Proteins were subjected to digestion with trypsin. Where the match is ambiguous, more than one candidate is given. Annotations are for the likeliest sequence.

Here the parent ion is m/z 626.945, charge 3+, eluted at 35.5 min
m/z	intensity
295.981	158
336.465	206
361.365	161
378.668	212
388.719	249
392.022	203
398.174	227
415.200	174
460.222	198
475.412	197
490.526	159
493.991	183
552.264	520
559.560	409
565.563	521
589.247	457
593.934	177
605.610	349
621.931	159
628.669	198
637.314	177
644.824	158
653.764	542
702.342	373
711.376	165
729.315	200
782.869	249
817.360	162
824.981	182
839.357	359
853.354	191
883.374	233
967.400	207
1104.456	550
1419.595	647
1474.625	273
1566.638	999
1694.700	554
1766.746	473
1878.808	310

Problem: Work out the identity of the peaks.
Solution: y4 = 552.264, y7 +DAD = 853.354, y8 +N = 967.400, y9 +H = 1104.456, y11^2 +SD = 653.764, y12 +I = 1419.595, y13 +M[Oxidation] = 1566.638, y14 +Q = 1694.700, y15^2 +A = 883.374, y15^3 = 589.247, b4 = 460.222, b13 = 1474.625, b13-17^2 = 729.315, precursor-64^3 = 605.610, precursor = 1878.808

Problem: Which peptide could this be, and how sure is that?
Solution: LAQM[Oxidation]ISDHNDADFEEK (0.99)